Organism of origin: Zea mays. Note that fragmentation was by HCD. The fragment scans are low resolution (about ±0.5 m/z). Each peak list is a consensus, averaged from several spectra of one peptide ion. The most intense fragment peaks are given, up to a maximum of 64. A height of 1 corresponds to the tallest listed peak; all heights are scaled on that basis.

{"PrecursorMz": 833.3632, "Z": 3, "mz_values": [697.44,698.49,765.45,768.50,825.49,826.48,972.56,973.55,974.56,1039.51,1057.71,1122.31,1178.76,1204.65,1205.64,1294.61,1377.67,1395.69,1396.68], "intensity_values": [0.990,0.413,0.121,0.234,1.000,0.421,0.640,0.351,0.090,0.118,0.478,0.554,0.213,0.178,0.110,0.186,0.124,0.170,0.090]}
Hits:
1. AALEDMGYRDGDTMFGAPYDFR (strong)
Modifications: none
Molecular formula: C109H156N28O36S2
Peak labels:
697.44,y5
768.50,y6
825.49,y7
972.56,y8
1204.65,y10
1057.71,y18^2+
1122.31,y19^2+
1178.76,y20^2+
1294.61,b12
1395.69,b13
1377.67,b13-18
826.48,y7 iso1
973.55,y8 iso1
1205.64,y10 iso1
1396.68,b13 iso1